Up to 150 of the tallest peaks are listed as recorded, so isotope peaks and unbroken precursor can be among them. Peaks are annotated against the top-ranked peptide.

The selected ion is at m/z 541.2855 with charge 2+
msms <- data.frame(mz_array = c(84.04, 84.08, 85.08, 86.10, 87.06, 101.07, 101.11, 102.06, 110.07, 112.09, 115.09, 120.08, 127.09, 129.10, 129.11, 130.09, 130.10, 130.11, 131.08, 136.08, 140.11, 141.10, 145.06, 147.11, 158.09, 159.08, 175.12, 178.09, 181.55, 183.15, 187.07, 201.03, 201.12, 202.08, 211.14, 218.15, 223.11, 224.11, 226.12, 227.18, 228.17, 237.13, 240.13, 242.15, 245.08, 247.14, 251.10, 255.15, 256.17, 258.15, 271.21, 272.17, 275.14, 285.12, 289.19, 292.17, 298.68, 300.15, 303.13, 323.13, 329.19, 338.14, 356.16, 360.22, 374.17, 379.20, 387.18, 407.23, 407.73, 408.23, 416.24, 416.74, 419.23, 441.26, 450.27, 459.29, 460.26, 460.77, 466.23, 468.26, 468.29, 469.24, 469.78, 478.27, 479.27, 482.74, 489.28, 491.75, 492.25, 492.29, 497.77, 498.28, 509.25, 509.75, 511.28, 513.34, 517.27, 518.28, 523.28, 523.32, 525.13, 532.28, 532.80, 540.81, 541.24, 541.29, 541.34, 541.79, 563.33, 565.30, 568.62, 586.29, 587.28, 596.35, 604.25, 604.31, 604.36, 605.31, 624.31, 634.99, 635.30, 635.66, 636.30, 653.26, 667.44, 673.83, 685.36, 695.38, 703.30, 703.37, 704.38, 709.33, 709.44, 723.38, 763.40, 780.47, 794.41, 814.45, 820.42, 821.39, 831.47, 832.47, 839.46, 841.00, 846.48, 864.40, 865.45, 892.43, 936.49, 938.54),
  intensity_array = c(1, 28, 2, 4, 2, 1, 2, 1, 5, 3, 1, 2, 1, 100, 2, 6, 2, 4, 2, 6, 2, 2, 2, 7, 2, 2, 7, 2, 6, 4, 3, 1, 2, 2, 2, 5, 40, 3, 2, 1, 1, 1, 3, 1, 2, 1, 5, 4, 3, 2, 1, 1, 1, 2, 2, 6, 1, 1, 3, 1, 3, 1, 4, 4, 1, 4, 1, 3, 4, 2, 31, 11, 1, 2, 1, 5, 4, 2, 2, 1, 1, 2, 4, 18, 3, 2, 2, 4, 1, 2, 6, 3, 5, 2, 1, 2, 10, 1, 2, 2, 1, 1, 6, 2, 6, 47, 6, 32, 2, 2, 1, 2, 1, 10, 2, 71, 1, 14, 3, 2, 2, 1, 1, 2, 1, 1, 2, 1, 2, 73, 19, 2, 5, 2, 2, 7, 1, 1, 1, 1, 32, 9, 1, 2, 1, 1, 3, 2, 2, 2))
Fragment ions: 175.12 y1 +R | 272.17 y2 +P | 329.19 y3 +G | 517.27 y5 +TS | 604.31 y6 +S | 703.37 y7 +V | 831.47 y8 +K | 416.24 y8++ | 497.77 y9++ +Y | 251.10 b2 +SY | 379.20 b3 +K | 478.27 b4 +V | 565.30 b5 +S | 158.09 y1-NH3 | 255.15 y2-NH3 | 586.29 y6-H2O | 587.28 y6-NH3 | 685.36 y7-H2O | 814.45 y8-NH3 | 407.23 y8-H2O++ | 407.73 y8-NH3++ | 460.26 b4-H2O | 223.11 a2 | 450.27 a4 | 532.28 p-H2O++ | 541.29 p++ | 228.17 KV internal | 292.17 YK internal | 84.08 Imm-K-NH3 | 101.11 Imm-K | 112.09 Imm-R-NH3 | 136.08 Imm-Y | 85.08 Imm-K-NH3 13C | 224.11 a2 13C | 408.23 y8-NH3++ 13C | 416.74 y8++ 13C | 479.27 b4 13C | 518.28 y5 13C | 541.79 p++ 13C | 605.31 y6 13C | 704.38 y7 13C | 832.47 y8 13C
ID: SYKVSTSGPR [0.99]
Chemical formula: C46H76N14O16 | Calculated monoisotopic mass: 1080.5564 Da | Backbone bonds with an ion: 8 of 9 | Protein: Keratin, type II cytoskeletal 8 (KRT8, P05787) | Location: 9-18 | Taxon: Homo sapiens
Probably mixed in: SGGTALHVAAAK, 2+, precursor 541.80. Ions: 145.06 b2 | 147.11 y1 | 202.08 b3 | 218.15 y2 | 289.19 y3 | 303.13 b4 | 360.22 y4 | 374.17 b5 | 459.29 y5 | 596.35 y6 | 624.31 b7 | 709.44 y7 | 723.38 b8 | 780.47 y8 | 794.41 b9 | 865.45 b10 | 936.49 b11 | 938.54 y10

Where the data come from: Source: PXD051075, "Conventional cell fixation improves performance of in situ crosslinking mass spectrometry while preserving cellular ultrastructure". Species in the dataset: Escherichia coli and Homo sapiens. Conditions of this sample: strain: A549; material: cells; treatment: no fixation; dose: 1 mM labeling reagent; time: 30 min labeling; medium: Ham's F-12K with 10% FBS. Digestion of the proteins employed trypsin. Instrument = Orbitrap Eclipse; fragmentation = HCD.